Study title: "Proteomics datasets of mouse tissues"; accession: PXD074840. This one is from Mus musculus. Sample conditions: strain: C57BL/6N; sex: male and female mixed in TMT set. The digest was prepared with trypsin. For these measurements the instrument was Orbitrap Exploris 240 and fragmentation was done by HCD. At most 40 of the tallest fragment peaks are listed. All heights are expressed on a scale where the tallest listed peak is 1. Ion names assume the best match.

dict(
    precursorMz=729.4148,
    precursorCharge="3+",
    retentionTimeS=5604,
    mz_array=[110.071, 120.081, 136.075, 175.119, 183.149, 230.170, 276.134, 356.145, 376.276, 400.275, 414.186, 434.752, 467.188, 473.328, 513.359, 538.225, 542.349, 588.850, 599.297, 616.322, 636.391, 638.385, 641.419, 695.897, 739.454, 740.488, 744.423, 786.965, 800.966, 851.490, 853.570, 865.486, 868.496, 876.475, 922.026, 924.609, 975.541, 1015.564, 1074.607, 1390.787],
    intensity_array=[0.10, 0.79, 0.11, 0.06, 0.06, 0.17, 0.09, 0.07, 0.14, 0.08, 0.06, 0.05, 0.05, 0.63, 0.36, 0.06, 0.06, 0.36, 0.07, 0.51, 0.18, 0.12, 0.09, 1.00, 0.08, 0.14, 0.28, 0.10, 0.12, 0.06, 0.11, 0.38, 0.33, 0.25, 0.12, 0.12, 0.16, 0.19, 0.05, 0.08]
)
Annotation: 376.28 y1; 473.33 y2; 636.39 y3; 400.28 b2; 513.36 b3; 739.45 b5; 868.50 b6; 1015.56 b7; 356.15 int(PEE); 120.08 immonium F; 136.08 immonium Y; 230.17 whole tag
Proposed sequence: [TMT6plex]-GLIPEEFFQFLYPK[TMT6plex], 0.99
PTMs: a TMT 6/10/11-plex tag on the N-terminus and a TMT 6/10/11-plex tag on K14
Formula: C103[13C]8H162N18[15N]2O25
Mass error: -0.2 ppm
Matched intensity: 40%
Bonds covered: 8 of 13
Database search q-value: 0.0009
From protein: ATP synthase peripheral stalk subunit b, mitochondrial (Atp5pb, Q9CQQ7)
Location: 57-70
Species: Mus musculus
Observed mass: 2185.223 Da
Peptide ends: one end was not made by the enzyme